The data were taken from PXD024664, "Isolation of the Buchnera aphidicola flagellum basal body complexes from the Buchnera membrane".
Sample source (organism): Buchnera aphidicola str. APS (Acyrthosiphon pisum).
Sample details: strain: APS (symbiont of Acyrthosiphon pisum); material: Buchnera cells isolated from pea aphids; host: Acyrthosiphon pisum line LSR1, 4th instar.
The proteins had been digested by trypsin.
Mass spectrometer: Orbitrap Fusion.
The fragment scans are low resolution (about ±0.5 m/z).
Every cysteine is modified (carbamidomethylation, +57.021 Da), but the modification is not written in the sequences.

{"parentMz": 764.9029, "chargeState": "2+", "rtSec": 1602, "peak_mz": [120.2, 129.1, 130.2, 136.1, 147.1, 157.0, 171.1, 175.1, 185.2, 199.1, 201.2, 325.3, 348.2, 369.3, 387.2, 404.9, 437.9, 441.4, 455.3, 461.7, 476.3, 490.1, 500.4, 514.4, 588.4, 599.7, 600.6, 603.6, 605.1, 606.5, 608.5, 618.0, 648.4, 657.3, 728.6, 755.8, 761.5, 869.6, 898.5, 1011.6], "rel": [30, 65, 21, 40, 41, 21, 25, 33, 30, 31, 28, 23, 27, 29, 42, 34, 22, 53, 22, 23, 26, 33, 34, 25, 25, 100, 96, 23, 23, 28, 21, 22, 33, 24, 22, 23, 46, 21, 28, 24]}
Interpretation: DTTSILHTAIQSNK
Reliability: secure, 99%
Close rivals: none
Monoisotopic mass: 1527.7893 Da | Matched intensity: 31% | Backbone bonds with an ion: 8 of 13 | Protein match: Adenylosuccinate synthetase (purA, P57629) | Residues whose order the peaks leave open: D1-T3, S4-I5, A9-I10, S12-N13
Matched peaks: 147.1: y1, 348.2: y3, 476.3: y4, 761.5: y7, 898.5: y8, 1011.6: y9, 606.5: y11²⁺, 869.6: b8, 129.1: y1-H2O, 199.1: b2-H2O, 387.2: b4-H2O, 755.8: parent-H2O²⁺